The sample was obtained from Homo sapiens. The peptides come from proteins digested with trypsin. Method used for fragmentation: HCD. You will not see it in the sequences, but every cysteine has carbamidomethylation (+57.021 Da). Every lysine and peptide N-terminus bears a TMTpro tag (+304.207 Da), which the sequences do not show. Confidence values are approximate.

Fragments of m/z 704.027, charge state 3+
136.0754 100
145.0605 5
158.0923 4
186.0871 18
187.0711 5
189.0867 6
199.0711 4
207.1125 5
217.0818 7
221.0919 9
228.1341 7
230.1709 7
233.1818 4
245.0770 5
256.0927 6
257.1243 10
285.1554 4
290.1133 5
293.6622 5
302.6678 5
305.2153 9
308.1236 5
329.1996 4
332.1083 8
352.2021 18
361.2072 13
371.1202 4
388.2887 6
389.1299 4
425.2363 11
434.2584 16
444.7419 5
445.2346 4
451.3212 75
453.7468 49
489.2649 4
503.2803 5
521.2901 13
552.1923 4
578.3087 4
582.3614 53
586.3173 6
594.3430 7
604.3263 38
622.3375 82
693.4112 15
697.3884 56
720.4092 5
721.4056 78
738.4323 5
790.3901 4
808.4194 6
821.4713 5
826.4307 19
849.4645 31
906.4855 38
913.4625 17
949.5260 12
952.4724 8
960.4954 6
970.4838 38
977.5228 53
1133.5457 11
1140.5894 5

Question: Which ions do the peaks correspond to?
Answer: 451.32 y1 +K | 582.36 y2 +M | 697.39 y3 +D | 826.43 y4 +E | 913.46 y5 +S | 970.48 y6 +G | 1133.55 y7 +Y | 434.26 b1 +E | 521.29 b2 +S | 622.34 b3 +T | 721.41 b4 +V | 849.46 b5 +Q | 906.49 b6 +G | 977.52 b7 +A | 1140.59 b8 +Y | 808.42 y4-18 | 952.47 y6-18 | 503.28 b2-18 | 604.33 b3-18 | 960.50 b7-17 | 594.34 a3 | 693.41 a4 | 821.47 a5 | 949.53 a7 | 145.06 int GS | 158.09 int QG-28 | 186.09 int QG | 189.09 int ST | 199.07 int SE-18 | 217.08 int SE | 221.09 int YG | 228.13 int VQ | 245.08 int ED | 257.12 int QGA | 285.16 int VQG | 290.11 int YGS-18 | 308.12 int YGS | 332.11 int SED | 389.13 int GSED | 136.08 immonium Y | 305.22 intact tag

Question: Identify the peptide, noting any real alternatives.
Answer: ESTVQGAYGSEDMK [firm]

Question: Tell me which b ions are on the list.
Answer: b1, b2, b3, b4, b5, b6, b7 and b8.

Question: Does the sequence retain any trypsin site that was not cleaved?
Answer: Missed cleavages: none.

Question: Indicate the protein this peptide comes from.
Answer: General transcription factor IIE subunit 1 (GTF2E1, P29083), residues 283 to 296.

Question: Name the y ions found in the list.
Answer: y1, y2, y3, y4, y5, y6 and y7.